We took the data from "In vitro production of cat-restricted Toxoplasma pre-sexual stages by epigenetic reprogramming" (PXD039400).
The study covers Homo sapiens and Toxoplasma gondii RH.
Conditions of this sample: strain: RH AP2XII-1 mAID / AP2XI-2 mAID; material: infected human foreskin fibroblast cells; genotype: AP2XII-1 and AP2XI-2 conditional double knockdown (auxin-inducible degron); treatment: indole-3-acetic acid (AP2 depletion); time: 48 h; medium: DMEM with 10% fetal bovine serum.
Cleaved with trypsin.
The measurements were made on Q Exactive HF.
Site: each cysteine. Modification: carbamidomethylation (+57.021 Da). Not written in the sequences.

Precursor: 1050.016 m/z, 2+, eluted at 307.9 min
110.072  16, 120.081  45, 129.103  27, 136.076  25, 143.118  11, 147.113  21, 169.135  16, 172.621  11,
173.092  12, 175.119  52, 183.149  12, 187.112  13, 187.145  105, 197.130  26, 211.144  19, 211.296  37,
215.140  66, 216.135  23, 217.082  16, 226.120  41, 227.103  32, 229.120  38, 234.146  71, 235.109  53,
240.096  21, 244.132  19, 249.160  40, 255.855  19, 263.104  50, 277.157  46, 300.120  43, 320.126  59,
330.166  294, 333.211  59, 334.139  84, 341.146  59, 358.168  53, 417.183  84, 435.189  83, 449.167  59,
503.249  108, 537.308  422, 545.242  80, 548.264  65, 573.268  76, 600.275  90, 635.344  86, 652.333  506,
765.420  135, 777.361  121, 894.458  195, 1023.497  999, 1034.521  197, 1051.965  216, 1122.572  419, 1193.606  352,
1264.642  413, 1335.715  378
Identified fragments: {"y1": 147.113, "y2": 234.146, "y3": 333.211, "y5": 537.308, "y6": 652.333, "y7": 765.420, "y8": 894.458, "y9": 1023.497, "y10": 1122.572, "y11": 1193.606, "y12": 1264.642, "b2": 215.140, "b3": 330.166, "y1-H2O": 129.103, "y2-H2O": 216.135, "b2-H2O": 197.130, "a2": 187.145, "int(TA)": 173.092, "int(DT)": 217.082, "int(TAA-H2O)": 226.120, "int(LD)": 229.120, "int(DF-CO)": 235.109, "int(TAA)": 244.132, "int(DF)": 263.104, "int(N[Deamidated]GF)": 320.126, "int(DFA)": 334.139, "int(FADT)": 435.189, "int(DFAD)": 449.167, "Imm-F": 120.081}
Ranked matches:
  TLDFADTAAAVEEIN[Deamidated]GFVSK - 0.99
Formula: C93H143N21O34
Calculated monoisotopic mass: 2098.0106 Da
Intensity explained: 70%
Bond coverage: 13 of 19
Source protein: Serine protease inhibitor, putative (BN1205_005670, B6KGP8)
Order not fixed by the main ion series: T1-L2, F4-A8, G16-F17